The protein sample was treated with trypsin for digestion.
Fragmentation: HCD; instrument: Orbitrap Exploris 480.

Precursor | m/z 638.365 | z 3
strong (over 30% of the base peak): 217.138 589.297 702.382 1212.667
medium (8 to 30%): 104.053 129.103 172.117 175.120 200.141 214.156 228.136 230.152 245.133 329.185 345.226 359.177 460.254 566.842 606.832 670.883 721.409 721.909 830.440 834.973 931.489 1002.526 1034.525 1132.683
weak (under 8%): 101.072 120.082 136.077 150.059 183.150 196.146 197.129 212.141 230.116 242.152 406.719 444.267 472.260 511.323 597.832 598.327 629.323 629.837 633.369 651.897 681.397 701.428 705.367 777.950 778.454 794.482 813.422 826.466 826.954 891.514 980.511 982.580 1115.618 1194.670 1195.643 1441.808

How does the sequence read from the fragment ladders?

A neutral mass of 1912.073 Da follows from the precursor at m/z 638.365 with charge 3+.

y-ion ladder, read starting at the C-terminus, from H2O plus a proton (19.018):
y1 175.120: +156.102 = R
y3 345.226: +170.106 = a gap (could be A + V, or G + L/I, in either order)
y4 460.254: +115.028 = D
y5 589.297: +129.043 = E
y6 702.382: +113.085 = L/I
y7 830.440: +128.058 = Q
y8 931.489: +101.049 = T
y9 1002.526: +71.037 = A
y10 1115.618: +113.092 = L/I
y11 1212.667: +97.049 = P
y13 1441.808: +229.141 = a gap (could be K + T, in either order)
Step from the final y ion to the whole peptide (MH+): 471.27 = an open gap

b series, read from the N-terminus, beginning at a proton (1.007):
b2 245.133: +244.126 = a gap (could be F + P, or L/I + M, in either order)
b3 359.177: +114.044 = N
b4 472.260: +113.083 = L/I
b(n) 982.580: +510.320 = an open gap

Result: [gap 244.126]NL[gap 229.141]PLATQLED[gap 170.106]R, incomplete where a mass is shown. L stands for leucine or isoleucine, which have the same mass.

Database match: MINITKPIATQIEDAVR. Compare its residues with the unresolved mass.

244.126 Da is MI, whose residues add up to 244.125.
229.141 Da is TK, whose residues add up to 229.143.
170.106 Da is AV, whose residues add up to 170.106.
Peptide mass: 1912.045 Da (calculated).

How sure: 90%
Assigned peaks: 175.120 is y1; 345.226 is y3; 460.254 is y4; 589.297 is y5; 702.382 is y6; 830.440 is y7; 931.489 is y8; 1002.526 is y9; 1115.618 is y10; 1212.667 is y11; 606.832 is y11 2+; 670.883 is y12 2+; 1441.808 is y13; 721.409 is y13 2+; 777.950 is y14 2+; 834.973 is y15 2+; 891.514 is y16 2+; 245.133 is b2; 359.177 is b3; 472.260 is b4; 982.580 is b9; 813.422 is y7-NH3; 406.719 is y7-H2O 2+; 1195.643 is y11-NH3; 598.327 is y11-NH3 2+; 826.466 is y15-NH3 2+; 1194.670 is b11-NH3; 597.832 is b11-NH3 2+; 217.138 is a2; 444.267 is a4; 200.141 is int. IN-CO; 212.141 is int. TK-H2O; 214.156 is int. QI-CO; 228.136 is int. IN; 230.116 is int. TQ; 230.152 is int. TK; 242.152 is int. QI; 329.185 is int. NIT; 101.072 is immonium Q; 104.053 is immonium M; 721.909 is y13 2+ M+1; 778.454 is y14 2+ M+1